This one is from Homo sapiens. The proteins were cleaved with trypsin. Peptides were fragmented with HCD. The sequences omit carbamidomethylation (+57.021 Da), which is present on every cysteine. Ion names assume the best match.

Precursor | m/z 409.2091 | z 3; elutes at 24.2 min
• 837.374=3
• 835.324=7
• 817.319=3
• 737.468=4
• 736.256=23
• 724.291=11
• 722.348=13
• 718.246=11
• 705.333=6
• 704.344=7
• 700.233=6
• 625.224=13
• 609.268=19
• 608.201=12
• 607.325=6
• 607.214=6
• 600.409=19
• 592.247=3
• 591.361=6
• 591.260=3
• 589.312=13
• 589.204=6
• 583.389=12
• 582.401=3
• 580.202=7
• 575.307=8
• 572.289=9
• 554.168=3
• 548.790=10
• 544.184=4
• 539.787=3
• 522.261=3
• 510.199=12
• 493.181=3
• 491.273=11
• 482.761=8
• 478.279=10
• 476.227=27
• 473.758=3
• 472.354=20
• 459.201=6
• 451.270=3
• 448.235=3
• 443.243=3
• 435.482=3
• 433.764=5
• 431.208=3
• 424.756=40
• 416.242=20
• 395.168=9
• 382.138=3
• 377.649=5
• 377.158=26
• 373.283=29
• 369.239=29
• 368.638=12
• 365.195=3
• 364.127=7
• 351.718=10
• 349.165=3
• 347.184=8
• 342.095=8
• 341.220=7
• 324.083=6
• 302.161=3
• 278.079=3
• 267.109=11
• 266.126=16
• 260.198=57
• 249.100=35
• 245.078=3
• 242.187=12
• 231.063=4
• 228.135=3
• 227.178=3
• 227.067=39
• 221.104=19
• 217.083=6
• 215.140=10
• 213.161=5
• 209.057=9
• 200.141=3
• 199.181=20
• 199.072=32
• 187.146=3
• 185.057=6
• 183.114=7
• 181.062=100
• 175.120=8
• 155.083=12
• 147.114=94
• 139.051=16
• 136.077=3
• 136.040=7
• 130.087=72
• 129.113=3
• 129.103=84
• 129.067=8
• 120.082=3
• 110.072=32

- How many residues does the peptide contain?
  10 residues.

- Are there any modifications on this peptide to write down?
  None.

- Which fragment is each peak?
  147.114 [y(1)], 129.103 [y(1)-H2O], 130.087 [y(1)-NH3], 260.198 [y(2)], 424.756 [y(7)-H2O^2+], 227.067 [b(2)-H2O], 249.100 [EH-H2O internal], 110.072 [imm H], 373.283 [y(3)], 369.239 [y(6)^2+], 377.158 [EHQ-H2O internal], 736.256 [b(6)-H2O], 472.354 [y(4)], 199.181 [II-CO internal], 600.409 [y(5)], 266.126 [HQ internal], 583.389 [y(5)-NH3], 510.199 [DEHQ internal], 368.638 [b(6)-H2O^2+], 608.201 [b(5)-H2O], 242.187 [y(2)-H2O], 267.109 [EH internal], 491.273 [y(8)^2+], 548.790 [y(9)^2+], 478.279 [HQVI internal], 395.168 [EHQ internal], 482.761 [y(8)-NH3^2+], 342.095 [b(3)-H2O], 835.324 [b(7)-H2O], 341.220 [QVI internal], 364.127 [DEH-H2O internal], 217.083 [a(2)], 433.764 [y(7)^2+], 213.161 [VI internal], 231.063 [DD internal], 737.468 [y(6)], 365.195 [HQV internal], 228.135 [QV internal], 227.178 [II internal], 382.138 [DEH internal], 245.078 [b(2)], 187.146 [y(3)^2+], 539.787 [y(9)-H2O^2+], 200.141 [QV-CO internal]

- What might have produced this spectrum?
  EDDEHQVIIK (99%)

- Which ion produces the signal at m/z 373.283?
  Ion y(3) is the peak at m/z 373.283: the last 3 residues (IIK), charge 1+.

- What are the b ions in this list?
  b2.

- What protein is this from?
  DmX-like protein 2 (DMXL2, Q8TDJ6), residues 1822 to 1831.

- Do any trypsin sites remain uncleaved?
  It has none.